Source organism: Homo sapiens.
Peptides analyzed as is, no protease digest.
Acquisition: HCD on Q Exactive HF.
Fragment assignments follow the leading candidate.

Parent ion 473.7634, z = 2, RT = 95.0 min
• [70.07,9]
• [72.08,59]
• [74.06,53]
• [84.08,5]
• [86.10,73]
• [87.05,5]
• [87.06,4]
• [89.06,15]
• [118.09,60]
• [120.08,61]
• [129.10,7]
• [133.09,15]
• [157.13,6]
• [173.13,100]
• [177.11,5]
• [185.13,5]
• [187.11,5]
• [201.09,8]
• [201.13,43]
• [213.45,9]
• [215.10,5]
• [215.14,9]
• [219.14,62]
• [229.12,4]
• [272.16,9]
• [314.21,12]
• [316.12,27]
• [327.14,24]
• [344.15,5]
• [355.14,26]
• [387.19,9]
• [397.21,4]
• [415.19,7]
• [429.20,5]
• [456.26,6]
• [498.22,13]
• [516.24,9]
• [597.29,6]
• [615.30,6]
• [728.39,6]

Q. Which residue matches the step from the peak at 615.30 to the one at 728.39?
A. The interval measures 113.09 and matches leucine or isoleucine (L/I), residue mass 113.08.

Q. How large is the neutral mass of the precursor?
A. Evaluating 2 × (m/z − 1.00728) gives 945.512 Da.

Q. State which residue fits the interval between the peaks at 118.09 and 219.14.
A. The observed gap, 101.05, agrees with the residue mass of threonine (T), 101.05.

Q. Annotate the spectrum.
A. a2 = 173.13; L/I immonium = 86.10; y2 = 219.14; y1 = 118.09; V immonium = 72.08; T immonium = 74.06; b2 = 201.13; int. AED = 316.12; b5-18 = 498.22; y3-18 = 314.21; b5 = 516.24; int. LT = 215.14; b3 = 272.16; int. AE = 201.09; int. AEDV = 415.19; b7 = 728.39; b6-18 = 597.29; int. LA-28 = 157.13; b6 = 615.30; int. DV = 215.10; int. LAED = 429.20; int. LA = 185.13; int. DV-28 = 187.11; int. EDV = 344.15

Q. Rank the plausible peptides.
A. SLAEDVLTV (0.90); else VTEGEVISL (0.10)
Different peptides fit this precursor.

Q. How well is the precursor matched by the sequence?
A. Calculation gives m/z 473.7582, hence an error of +10.9 ppm.

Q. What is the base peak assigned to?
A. m/z 173.13 is assigned as a2, that is, the first 2 residues (SL), charge 1+, minus CO.